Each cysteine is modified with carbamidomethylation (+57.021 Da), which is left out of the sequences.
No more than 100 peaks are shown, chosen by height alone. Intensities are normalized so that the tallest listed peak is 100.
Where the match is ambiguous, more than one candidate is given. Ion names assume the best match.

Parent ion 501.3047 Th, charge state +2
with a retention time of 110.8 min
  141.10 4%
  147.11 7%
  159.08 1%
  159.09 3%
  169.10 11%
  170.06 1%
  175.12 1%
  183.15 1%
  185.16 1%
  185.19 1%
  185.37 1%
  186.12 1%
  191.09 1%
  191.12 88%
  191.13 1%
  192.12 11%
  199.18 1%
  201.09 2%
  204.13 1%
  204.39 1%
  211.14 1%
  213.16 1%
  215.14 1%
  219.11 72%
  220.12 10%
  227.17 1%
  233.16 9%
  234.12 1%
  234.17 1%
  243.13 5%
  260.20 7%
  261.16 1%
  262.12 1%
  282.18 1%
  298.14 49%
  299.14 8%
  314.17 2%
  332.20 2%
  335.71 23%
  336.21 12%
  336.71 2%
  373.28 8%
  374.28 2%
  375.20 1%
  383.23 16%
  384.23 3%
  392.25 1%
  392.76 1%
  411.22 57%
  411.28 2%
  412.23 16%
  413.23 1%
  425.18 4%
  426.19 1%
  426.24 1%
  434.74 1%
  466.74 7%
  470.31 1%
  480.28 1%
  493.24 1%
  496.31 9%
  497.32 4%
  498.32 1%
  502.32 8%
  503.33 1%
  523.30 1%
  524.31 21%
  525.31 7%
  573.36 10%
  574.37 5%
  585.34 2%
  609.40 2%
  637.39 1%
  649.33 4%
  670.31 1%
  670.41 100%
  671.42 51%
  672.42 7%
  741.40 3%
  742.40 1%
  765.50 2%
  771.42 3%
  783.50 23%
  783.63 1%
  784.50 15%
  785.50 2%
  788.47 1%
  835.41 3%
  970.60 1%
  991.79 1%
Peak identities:
m/z 141.10: int. PA-CO
m/z 147.11: y1
m/z 169.10: int. PA
m/z 183.15: int. LP-CO
m/z 191.12: a2
m/z 192.12: a2 isotope
m/z 199.18: int. II-CO
m/z 201.09: int. AE
m/z 211.14: int. LP
m/z 215.14: int. EI-CO
m/z 219.11: b2
m/z 220.12: b2 isotope
m/z 227.17: int. II
m/z 233.16: int. FL-CO
m/z 234.17: int. FL-CO isotope
m/z 243.13: int. EI
m/z 260.20: y2
m/z 261.16: int. FL
m/z 282.18: int. LPA
m/z 298.14: int. PAE
m/z 299.14: int. PAE isotope
m/z 314.17: int. AEI
m/z 332.20: b3
m/z 335.71: y6++
m/z 336.21: y6++ isotope
m/z 336.71: y6++ 2nd isotope
m/z 373.28: y3
m/z 374.28: y3 isotope
m/z 392.25: y7++
m/z 411.22: int. LPAE
m/z 412.23: int. LPAE isotope
m/z 413.23: int. LPAE 2nd isotope
m/z 524.31: int. PAEII
m/z 525.31: int. PAEII isotope
m/z 573.36: y5
m/z 574.37: y5 isotope
m/z 670.41: y6
m/z 671.42: y6 isotope
m/z 672.42: y6 2nd isotope
m/z 783.50: y7
m/z 784.50: y7 isotope
m/z 785.50: y7 2nd isotope
Candidate: AFLPAEIIK [99%]
Theoretical neutral mass: 1000.5957 Da
Intensity explained: 86%
Bond coverage: 6 of 8
Precursor neutral mass: 1000.595 Da
Order taken from the database: A1-F2, A5-E6

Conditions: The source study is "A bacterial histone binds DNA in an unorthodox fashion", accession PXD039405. Digestion: trypsin. Fragmented by HCD.